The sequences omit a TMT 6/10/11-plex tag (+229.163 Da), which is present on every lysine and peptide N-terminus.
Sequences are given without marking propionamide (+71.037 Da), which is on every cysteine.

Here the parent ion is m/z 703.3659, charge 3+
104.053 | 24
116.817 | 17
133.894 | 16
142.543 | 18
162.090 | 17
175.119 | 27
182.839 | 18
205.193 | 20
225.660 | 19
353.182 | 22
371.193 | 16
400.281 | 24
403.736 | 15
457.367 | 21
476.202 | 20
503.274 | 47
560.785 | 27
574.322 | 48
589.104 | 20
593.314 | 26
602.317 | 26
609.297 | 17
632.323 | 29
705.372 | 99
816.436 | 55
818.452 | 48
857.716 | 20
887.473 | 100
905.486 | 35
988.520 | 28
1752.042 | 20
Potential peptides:
- AVCMLSNTTAIAEAWAR [confident]
PTMs: only the fixed ones | Molecular formula: C88[13C]4H151N24[15N]O27S2 | Theoretical neutral mass: 2107.0757 Da | Precursor mass error: +0.1 ppm | Explained intensity: 66% | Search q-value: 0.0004 | Measured neutral mass: 2107.076 Da | Order taken from the database: A1-V2, N7-T8, I11-A12, A14-A16
Annotated peaks: 104.053 imm(M), 175.119 y1, 400.281 b2, 503.274 y4, 574.322 b3, 593.314 y11-H2O(2+), 602.317 y11(2+), 632.323 y5, 705.372 b4, 816.436 y7, 818.452 b5, 887.473 y8, 905.486 b6, 988.520 y9

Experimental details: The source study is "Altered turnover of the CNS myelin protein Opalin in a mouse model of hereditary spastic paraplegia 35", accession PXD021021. The sample was sourced from Mus musculus. The sample: material: brain myelin; mixed conditions: wild type and FA2H knockout at 6, 13 and 17 months. Peptides were generated by digestion with trypsin. Measurements were performed with LTQ Orbitrap Velos as the instrument. Fragment m/z values are singly charged equivalents where a charge could be assigned, and as recorded otherwise.